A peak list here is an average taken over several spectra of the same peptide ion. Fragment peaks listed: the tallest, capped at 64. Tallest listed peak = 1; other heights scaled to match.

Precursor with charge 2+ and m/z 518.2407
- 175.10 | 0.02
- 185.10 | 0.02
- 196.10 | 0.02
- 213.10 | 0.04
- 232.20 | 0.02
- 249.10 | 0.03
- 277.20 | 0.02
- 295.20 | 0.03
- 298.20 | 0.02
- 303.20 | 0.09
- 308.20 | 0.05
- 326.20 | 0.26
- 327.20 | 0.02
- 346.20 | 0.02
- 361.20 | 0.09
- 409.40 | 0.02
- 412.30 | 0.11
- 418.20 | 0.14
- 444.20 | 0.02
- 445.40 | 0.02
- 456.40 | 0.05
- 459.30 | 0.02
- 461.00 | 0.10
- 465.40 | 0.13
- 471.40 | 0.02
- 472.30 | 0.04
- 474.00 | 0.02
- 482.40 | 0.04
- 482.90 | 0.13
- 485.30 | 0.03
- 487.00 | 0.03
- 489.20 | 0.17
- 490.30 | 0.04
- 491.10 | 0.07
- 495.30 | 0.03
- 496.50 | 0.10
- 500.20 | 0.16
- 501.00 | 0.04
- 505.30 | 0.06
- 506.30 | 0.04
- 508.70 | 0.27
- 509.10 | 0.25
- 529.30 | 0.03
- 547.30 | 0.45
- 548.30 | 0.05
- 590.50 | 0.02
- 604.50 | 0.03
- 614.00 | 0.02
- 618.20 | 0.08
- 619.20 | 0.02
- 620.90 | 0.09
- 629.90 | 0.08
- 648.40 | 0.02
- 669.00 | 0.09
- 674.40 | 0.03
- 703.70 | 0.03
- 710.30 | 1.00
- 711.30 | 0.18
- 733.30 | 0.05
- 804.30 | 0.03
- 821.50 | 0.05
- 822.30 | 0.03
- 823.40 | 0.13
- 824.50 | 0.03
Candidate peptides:
#1 DPIYEDAGR, 99%
Elemental formula: C44H66N12O17; Theoretical neutral mass: 1034.4669 Da; Bond coverage: 8 of 8; Protein match: Protein hob1 (hob1, O74352); Residues whose order the peaks leave open: none
Assigned peaks: y6 (710.30) | y5 (547.30) | b3 (326.20) | prec-18^2+ (509.10) | y6 isotope (711.30) | b4 (489.20) | y4 (418.20) | y7 (823.40) | y7^2+ (412.30) | y8^2+ (461.00) | y3 (303.20) | b5 (618.20) | y5 isotope (548.30) | b3-18 (308.20) | b6 (733.30) | b2 (213.10) | b4 isotope (490.30) | y7 isotope (824.50) | y5-18 (529.30) | b7 (804.30) | a2 (185.10) | a3 (298.20) | b5 isotope (619.20) | y2 (232.20) | y1 (175.10)

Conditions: Species: Schizosaccharomyces pombe. Precursors were fragmented using CID. Expect fragment mass errors of up to 0.5 m/z.